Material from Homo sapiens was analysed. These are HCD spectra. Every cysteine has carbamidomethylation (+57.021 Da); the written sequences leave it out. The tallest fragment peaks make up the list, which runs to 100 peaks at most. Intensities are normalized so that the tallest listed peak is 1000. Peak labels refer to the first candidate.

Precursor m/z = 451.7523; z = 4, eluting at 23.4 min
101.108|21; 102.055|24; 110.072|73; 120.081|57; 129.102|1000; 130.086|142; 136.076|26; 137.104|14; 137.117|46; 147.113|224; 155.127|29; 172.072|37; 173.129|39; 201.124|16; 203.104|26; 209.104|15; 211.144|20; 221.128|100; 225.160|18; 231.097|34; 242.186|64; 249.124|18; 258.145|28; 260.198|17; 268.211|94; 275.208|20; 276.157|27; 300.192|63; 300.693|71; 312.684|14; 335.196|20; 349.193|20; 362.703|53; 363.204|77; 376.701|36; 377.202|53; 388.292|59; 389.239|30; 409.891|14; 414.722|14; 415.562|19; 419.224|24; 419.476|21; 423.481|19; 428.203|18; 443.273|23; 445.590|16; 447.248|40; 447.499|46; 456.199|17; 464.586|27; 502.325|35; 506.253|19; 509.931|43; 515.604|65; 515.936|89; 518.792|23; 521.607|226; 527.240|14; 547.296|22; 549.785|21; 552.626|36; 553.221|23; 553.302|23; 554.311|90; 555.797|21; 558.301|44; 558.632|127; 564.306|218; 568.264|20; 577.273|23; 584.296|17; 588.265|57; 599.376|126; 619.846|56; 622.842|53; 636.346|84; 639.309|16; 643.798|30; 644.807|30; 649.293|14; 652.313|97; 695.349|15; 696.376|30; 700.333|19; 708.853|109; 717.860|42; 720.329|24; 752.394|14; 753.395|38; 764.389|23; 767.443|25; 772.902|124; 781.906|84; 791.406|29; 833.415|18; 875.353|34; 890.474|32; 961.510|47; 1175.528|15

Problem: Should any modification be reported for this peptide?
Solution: No, there is none to report.

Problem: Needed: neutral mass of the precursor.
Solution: With 1.00728 as the proton mass, (m/z − 1.00728) × 4 = 1802.980 Da.

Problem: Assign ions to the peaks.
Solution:
* 101.108 = imm K
* 110.072 = imm H
* 120.081 = imm F
* 129.102 = y1-18
* 130.086 = y1-17
* 136.076 = imm Y
* 147.113 = y1
* 225.160 = b2-17
* 242.186 = b2
* 275.208 = y2
* 349.193 = b6^2+
* 377.202 = y12^4+
* 388.292 = y3
* 415.562 = y10^3+
* 423.481 = y14^4+
* 447.248 = parent-18^4+
* 447.499 = parent-17^4+
* 456.199 = internal GNFH
* 464.586 = y11^3+
* 518.792 = y8^2+
* 521.607 = y13^3+
* 553.302 = b14^3+
* 554.311 = y9^2+
* 564.306 = y14^3+
* 622.842 = y10^2+
* 696.376 = y11^2+
* 708.853 = b12^2+
* 753.395 = y12^2+
* 772.902 = y13-18^2+
* 781.906 = y13^2+

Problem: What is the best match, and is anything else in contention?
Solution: {"IKGNFHAVYRDDLKK": "99%"}